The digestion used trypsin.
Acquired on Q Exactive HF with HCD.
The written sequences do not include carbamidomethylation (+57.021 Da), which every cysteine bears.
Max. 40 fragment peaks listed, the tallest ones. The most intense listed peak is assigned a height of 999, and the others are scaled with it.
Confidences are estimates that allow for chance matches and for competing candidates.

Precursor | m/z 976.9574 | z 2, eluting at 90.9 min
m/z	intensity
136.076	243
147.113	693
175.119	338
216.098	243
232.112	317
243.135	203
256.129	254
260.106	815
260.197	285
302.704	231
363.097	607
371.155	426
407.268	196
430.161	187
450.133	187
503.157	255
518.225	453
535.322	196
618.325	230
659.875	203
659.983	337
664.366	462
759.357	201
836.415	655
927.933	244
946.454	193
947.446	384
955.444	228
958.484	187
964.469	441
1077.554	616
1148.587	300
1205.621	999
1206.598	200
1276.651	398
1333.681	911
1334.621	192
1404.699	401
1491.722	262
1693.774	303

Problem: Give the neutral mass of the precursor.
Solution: Applying (m/z − 1.00728) × 2 yields 1951.900 Da.

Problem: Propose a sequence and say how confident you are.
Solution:
* VCSDSAGAGAIQGDEQFIK, probability 99%

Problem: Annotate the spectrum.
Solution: 147.113 is y1; 260.197 is y2; 407.268 is y3; 535.322 is y4; 664.366 is y5; 836.415 is y7; 964.469 is y8; 1077.554 is y9; 1148.587 is y10; 1205.621 is y11; 1276.651 is y12; 1333.681 is y13; 1404.699 is y14; 1491.722 is y15; 1693.774 is y17; 260.106 is b2; 946.454 is y8-H2O; 947.446 is y8-NH3; 232.112 is a2; 216.098 is internal-SAG; 363.097 is internal-CSD